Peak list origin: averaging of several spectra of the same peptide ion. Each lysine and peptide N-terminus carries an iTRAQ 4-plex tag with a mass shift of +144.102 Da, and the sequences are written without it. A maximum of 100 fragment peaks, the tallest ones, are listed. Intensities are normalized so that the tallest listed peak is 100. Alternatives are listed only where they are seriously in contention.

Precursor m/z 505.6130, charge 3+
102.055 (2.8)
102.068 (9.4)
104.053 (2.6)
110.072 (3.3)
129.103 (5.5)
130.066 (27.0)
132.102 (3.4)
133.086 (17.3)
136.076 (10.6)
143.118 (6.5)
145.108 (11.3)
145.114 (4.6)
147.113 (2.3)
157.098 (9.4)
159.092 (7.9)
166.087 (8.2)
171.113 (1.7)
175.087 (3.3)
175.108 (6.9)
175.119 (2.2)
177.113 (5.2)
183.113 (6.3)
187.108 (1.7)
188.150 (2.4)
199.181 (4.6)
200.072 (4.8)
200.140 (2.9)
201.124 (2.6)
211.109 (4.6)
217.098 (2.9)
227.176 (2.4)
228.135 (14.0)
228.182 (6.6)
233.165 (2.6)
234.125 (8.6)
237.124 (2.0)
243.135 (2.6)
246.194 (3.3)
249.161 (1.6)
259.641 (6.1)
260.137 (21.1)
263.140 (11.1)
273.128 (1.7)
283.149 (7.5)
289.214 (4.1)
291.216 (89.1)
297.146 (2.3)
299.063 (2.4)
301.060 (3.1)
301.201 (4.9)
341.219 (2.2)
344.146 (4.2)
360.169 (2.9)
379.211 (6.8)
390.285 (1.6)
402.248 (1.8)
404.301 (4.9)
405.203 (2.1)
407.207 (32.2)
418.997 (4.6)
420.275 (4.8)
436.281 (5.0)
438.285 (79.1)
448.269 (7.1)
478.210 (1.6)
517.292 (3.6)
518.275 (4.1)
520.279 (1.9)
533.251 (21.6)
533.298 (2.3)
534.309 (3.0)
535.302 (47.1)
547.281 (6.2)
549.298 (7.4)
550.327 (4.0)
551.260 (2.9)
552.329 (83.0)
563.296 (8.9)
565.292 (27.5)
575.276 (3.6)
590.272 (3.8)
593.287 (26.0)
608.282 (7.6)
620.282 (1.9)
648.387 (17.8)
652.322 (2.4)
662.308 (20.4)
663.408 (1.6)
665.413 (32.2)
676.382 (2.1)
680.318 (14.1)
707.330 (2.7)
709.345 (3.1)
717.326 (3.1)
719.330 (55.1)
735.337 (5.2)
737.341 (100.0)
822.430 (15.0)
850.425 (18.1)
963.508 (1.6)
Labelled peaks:
291.22 → y_1
438.29 → y_2
552.33 → y_3
665.41 → y_4
260.14 → b_1
407.21 → b_2
593.29 → b_3
680.32 → b_4
737.34 → b_5
850.43 → b_6
963.51 → b_7
420.28 → y_2-H2O
535.30 → y_3-NH3
648.39 → y_4-NH3
575.28 → b_3-H2O
662.31 → b_4-H2O
719.33 → b_5-H2O
379.21 → a_2
565.29 → a_3
652.32 → a_4
709.35 → a_5
822.43 → a_6
143.12 → int GI-CO
171.11 → int GI
199.18 → int IL-CO
200.14 → int LN-CO
227.18 → int IL
228.14 → int LN
341.22 → int ILN
478.21 → int FWSG
159.09 → immonium W
145.11 → intact tag
Ranked matches:
1. DFWSGILNFK - 0.99
Calculated mass: 1513.8173 Da

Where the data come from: The material is from Plasmodium falciparum. Spectra were acquired by HCD fragmentation.